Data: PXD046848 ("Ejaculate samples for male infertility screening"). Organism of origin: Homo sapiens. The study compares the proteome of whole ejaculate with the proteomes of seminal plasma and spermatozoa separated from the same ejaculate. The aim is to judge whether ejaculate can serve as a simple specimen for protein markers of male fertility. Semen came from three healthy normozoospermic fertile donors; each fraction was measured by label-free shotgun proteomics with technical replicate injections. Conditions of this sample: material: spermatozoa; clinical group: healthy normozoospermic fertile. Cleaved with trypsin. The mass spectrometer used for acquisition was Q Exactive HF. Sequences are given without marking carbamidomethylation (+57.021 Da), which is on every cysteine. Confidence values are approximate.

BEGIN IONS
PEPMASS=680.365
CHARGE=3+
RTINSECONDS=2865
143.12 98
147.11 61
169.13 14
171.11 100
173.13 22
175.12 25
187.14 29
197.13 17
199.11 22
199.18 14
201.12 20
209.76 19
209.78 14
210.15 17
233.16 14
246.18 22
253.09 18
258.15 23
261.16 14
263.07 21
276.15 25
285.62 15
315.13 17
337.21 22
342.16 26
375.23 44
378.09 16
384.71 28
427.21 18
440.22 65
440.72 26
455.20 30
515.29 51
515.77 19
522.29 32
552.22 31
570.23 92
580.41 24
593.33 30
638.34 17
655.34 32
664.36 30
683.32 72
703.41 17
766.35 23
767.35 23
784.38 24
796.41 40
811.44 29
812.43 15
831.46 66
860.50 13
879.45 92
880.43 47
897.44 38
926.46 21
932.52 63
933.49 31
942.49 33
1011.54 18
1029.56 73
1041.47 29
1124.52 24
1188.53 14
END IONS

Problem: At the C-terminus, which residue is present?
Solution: Lysine (K).

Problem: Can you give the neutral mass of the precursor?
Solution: 2038.073 Da, where the mass equals 3 times (m/z − 1.00728).

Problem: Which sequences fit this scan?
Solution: PGYHDIITIPTGATNIEVK
Confidence: secure
Not ruled out: none in contention

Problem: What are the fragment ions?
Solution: 147.11: y1 | 171.11: internal-PT-28 | 199.11: internal-PT | 246.18: y2 | 285.62: b5^2 | 342.16: b6^2 | 375.23: y3 | 427.21: a4 | 440.22: b8-18^2 | 455.20: b4 | 515.29: y10^2 | 552.22: b5-18 | 570.23: b5 | 683.32: b6 | 703.41: y6 | 796.41: b7 | 831.46: y8 | 879.45: b8-18 | 897.44: b8 | 932.52: y9 | 1011.54: y10-18 | 1029.56: y10

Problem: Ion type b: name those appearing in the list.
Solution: b4, b5, b6, b7 and b8.

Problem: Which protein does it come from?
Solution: A disintegrin and metalloproteinase with thrombospondin motifs 1 (ADAMTS1, Q9UHI8), residues 736 to 754.

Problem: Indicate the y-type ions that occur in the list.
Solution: y1, y2, y3, y6, y8, y9 and y10.

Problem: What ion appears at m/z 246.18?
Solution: Peak m/z 246.18 -> y2: the last 2 residues (VK), charge 1+.